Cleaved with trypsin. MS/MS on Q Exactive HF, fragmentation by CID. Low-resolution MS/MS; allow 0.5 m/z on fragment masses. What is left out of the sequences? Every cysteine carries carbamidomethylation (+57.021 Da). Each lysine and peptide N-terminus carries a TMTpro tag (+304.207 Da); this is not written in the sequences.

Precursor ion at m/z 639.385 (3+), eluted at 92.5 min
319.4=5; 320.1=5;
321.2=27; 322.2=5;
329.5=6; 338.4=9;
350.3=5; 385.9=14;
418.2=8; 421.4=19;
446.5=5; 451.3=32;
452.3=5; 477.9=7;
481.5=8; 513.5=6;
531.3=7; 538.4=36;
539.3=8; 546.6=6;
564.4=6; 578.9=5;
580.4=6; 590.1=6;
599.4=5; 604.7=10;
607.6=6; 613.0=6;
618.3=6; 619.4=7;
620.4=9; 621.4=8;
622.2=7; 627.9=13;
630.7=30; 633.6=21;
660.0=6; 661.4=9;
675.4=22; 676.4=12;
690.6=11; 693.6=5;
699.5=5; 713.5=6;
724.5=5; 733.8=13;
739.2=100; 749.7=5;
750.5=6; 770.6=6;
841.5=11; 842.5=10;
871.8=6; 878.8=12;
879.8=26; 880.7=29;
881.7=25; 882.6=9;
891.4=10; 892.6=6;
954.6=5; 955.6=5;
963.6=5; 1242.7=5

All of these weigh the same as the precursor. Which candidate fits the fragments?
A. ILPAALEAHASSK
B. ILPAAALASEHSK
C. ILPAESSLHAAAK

ILPAAALASEHSK, candidate B. Matched fragment ions of the b and y series: 10 for A, 16 for B and 7 for C.

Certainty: high
Annotation: 338.4: y3^2 | 385.9: b5^2 | 418.2: b1 | 421.4: b6^2 | 451.3: y1 | 452.3: y1+i | 477.9: b7^2 | 531.3: b2 | 538.4: y2 | 539.3: y2+i | 633.6: precursor-H2O^3 | 675.4: y3 | 676.4: y3+i | 699.5: b4 | 733.8: b12^2 | 770.6: b5 | 841.5: b6 | 891.4: y5 | 954.6: b7